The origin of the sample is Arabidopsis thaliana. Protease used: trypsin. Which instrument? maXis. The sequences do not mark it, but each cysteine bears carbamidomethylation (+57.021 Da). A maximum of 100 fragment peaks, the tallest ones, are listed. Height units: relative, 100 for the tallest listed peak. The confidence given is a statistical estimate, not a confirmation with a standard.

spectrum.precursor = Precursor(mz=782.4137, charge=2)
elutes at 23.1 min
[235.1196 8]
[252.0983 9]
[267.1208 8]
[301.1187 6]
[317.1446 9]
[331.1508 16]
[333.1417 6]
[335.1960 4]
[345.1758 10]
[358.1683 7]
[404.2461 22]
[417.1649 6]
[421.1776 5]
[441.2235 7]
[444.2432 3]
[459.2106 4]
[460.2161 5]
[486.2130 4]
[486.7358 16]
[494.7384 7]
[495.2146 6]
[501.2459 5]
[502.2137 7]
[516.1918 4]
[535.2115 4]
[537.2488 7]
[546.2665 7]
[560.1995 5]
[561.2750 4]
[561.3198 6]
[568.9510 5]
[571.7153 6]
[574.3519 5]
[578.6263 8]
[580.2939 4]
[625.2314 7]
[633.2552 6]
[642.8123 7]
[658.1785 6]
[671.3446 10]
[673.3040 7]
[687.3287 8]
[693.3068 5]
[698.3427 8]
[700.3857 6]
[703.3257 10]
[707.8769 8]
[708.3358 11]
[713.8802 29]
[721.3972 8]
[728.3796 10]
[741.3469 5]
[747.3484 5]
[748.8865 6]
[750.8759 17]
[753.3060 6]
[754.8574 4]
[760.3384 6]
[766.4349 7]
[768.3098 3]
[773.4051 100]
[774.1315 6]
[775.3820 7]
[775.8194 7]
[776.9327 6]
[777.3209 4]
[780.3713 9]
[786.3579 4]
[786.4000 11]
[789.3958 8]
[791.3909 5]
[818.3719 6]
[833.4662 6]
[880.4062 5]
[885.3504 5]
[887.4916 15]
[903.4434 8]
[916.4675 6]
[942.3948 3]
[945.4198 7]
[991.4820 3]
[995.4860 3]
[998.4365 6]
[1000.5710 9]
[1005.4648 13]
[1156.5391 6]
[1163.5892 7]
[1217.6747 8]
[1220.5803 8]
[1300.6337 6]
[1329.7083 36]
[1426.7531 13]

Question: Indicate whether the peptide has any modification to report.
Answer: None.

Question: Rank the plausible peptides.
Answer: HPNSQIQNAAVSAVK (prob. 99%)

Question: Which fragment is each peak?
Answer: 235.1196 b2 | 331.1508 b3-H2O | 404.2461 y4 | 444.2432 y9++ | 460.2161 b8++ | 486.7358 b9-H2O++ | 574.3519 y6 | 713.8802 y14++ | 773.4051 p-H2O++ | 887.4916 y9 | 1000.5710 y10 | 1300.6337 b13-H2O | 1329.7083 y13 | 1426.7531 y14